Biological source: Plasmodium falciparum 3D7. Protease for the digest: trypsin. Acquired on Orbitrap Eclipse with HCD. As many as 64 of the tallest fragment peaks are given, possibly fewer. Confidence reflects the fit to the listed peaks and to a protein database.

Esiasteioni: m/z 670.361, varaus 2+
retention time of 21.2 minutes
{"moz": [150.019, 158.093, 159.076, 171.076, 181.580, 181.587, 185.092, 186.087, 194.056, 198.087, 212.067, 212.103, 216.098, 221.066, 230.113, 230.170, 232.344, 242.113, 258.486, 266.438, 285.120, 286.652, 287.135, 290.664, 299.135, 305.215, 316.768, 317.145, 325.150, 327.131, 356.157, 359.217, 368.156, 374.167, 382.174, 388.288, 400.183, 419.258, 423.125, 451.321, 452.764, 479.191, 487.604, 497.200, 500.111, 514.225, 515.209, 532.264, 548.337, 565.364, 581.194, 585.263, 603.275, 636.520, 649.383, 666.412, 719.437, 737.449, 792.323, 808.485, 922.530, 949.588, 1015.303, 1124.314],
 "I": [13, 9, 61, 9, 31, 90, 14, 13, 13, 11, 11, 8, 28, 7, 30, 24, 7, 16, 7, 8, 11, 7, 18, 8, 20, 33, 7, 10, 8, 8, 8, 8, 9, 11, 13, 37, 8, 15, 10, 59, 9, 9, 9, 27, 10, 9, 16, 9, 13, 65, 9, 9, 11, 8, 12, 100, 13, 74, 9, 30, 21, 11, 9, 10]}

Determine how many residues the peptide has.
Residue count: 11.

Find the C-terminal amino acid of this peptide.
The residue is lysine (K).

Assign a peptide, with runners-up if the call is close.
1. TGASTNAATNK[+304.2071], almost certain

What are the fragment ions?
y1 451.321
y2 565.364
y3 666.412
y4 737.449
y5 808.485
y6 922.530
b2 159.076
b3 230.113
b4 317.145
b7 603.275
y2-NH3 548.337
y3-NH3 649.383
y4-H2O 719.437
y6-H2O++ 452.764
b3-H2O 212.103
b4-H2O 299.135
b5-H2O 400.183
b6-H2O 514.225
b6-NH3 515.209
b7-H2O 585.263
int. NA-CO 158.093
int. NA 186.087
int. TN-H2O 198.087
int. TN 216.098
int. TNA 287.135
int. ASTN 374.167
intact tag 305.215

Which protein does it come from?
Knob-associated histidine-rich protein (PF3D7_0202000, Q9TY99), residues 521 to 531.

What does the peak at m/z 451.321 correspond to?
Ion y1 is the peak at m/z 451.321: the last residue (K), charge 1+.